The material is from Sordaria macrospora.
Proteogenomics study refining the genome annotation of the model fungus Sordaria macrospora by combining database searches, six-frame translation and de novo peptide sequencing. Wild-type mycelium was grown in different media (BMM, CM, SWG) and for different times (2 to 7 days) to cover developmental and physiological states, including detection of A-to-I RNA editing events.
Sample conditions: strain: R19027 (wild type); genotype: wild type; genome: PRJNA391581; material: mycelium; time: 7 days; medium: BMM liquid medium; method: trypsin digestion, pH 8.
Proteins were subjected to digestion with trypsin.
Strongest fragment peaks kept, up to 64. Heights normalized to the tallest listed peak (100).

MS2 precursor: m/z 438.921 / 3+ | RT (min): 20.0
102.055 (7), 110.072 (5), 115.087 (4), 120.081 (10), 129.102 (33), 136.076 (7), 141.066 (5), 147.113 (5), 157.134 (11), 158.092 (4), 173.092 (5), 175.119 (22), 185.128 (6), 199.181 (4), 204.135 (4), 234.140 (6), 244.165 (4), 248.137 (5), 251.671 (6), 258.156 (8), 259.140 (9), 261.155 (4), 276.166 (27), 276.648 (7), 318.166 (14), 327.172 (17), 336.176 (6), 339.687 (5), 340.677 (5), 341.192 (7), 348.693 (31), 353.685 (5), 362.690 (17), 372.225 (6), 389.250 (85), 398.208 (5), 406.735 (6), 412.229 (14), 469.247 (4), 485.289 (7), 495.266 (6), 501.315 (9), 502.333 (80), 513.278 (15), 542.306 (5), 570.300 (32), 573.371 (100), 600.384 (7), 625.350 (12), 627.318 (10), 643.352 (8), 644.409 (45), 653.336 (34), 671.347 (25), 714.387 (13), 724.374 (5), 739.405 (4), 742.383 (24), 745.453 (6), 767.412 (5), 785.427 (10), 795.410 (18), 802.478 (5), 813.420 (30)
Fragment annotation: 157.134 [internal-AI-CO]; 158.092 [y1-NH3]; 173.092 [internal-TA]; 175.119 [y1]; 185.128 [internal-AI]; 248.137 [b5-H2O^2+]; 251.671 [y4^2+]; 258.156 [b2]; 259.140 [y2-NH3]; 276.166 [y2]; 276.648 [b6-H2O^2+]; 327.172 [b7-H2O^2+]; 336.176 [b7^2+]; 362.690 [b8-H2O^2+]; 372.225 [y3-NH3]; 389.250 [y3]; 398.208 [b9-H2O^2+]; 412.229 [b4]; 495.266 [b5-H2O]; 502.333 [y4]; 513.278 [b5]; 542.306 [a6]; 570.300 [b6]; 573.371 [y5]; 643.352 [a7]; 644.409 [y6]; 653.336 [b7-H2O]; 671.347 [b7]; 714.387 [a8]; 724.374 [b8-H2O]; 742.383 [b8]; 745.453 [y7]; 785.427 [a9]; 795.410 [b9-H2O]; 802.478 [y8]; 813.420 [b9]
Best hit: RTPGTGTAAILTR [0.99]
Modifications: none; Molecular formula: C55H99N19O18; Monoisotopic mass: 1313.7415 Da; Explained intensity: 76%; Protein: Proteasome component PRE6 (SMACR_02203, A0A8S8ZSW6); Protein positions: 197-209; Cleavage: one end was not made by the enzyme; Order taken from the database: R1-T2, P3-G4